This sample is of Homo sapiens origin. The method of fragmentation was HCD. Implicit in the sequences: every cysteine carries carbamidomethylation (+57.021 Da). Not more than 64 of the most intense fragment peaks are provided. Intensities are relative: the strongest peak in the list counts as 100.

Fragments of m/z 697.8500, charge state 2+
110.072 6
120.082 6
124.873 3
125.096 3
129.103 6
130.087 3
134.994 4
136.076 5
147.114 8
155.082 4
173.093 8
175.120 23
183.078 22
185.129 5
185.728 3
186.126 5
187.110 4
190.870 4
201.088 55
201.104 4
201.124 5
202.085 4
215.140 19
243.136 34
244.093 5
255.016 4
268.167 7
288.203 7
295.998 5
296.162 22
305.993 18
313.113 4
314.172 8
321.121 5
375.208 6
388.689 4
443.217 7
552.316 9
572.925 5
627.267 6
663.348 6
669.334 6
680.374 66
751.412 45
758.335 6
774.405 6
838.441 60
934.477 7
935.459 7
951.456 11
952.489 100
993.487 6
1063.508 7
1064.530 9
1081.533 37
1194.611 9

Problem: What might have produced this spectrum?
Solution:
#1 EALENSAGATYIR, 99%

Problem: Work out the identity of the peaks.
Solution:
y1 175.120
y2 288.203
y4 552.316
y6 680.374
y7 751.412
y8 838.441
y9 952.489
y10 1081.533
y11 1194.611
b2 201.088
b3 314.172
b4 443.217
y6-17 663.348
y9-18 934.477
y9-17 935.459
y10-18 1063.508
b2-18 183.078
b3-18 296.162
b6-17 627.267
a2 173.093
internal-AL 185.129
internal-LE-28 215.140
internal-LE 243.136
internal-EN 244.093
imm Y 136.076

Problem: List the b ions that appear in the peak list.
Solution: b2, b3 and b4.

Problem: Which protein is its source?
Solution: Signal recognition particle subunit SRP72 (SRP72, O76094), residues 519 to 531.

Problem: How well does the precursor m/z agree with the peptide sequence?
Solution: Calc. m/z 697.8492, error +1.2 ppm.